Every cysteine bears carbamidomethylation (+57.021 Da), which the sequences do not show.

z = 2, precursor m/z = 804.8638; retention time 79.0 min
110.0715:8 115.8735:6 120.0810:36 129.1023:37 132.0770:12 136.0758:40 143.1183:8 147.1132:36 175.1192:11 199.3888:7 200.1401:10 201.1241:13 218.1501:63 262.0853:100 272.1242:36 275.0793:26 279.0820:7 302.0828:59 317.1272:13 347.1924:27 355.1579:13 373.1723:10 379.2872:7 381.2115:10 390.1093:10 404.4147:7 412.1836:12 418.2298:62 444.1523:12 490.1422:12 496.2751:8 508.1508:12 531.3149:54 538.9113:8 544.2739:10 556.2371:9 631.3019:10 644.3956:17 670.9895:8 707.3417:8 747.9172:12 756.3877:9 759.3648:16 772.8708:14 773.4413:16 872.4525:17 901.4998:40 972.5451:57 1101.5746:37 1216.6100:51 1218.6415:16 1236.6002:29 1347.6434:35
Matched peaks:
m/z 129.1023: y1-H2O
m/z 147.1132: y1
m/z 200.1401: y2-H2O
m/z 201.1241: y2-NH3
m/z 218.1501: y2
m/z 262.0853: b3
m/z 272.1242: internal AEA
m/z 279.0820: internal M[+15.9949]M
m/z 347.1924: y3
m/z 418.2298: y4
m/z 444.1523: b5-CH4SO
m/z 490.1422: b5-H2O
m/z 508.1508: b5
m/z 531.3149: y5
m/z 644.3956: y6
m/z 772.8708: prec-CH4SO++
m/z 773.4413: y7
m/z 901.4998: y8
m/z 972.5451: y9
m/z 1101.5746: y10
m/z 1216.6100: y11
m/z 1347.6434: y12
Proposed peptide: GGM[+15.9949]MDEAQEILAEAK (0.99)
Modified residues: oxidation on M3
Calculated mass: 1607.7171 Da
Mass error: -2.5 ppm
Share of listed intensity explained: 62%
Bond coverage: 12 of 14
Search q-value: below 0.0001
Neutral mass: 1607.713 Da

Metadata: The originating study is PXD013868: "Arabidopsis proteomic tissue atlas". This sample is of Arabidopsis thaliana origin. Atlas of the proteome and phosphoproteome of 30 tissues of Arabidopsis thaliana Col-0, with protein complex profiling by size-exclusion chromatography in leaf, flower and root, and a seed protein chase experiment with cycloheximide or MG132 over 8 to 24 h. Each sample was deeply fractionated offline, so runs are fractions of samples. The protein sample was treated with trypsin for digestion. MS instrument: Q Exactive HF | fragmentation: HCD.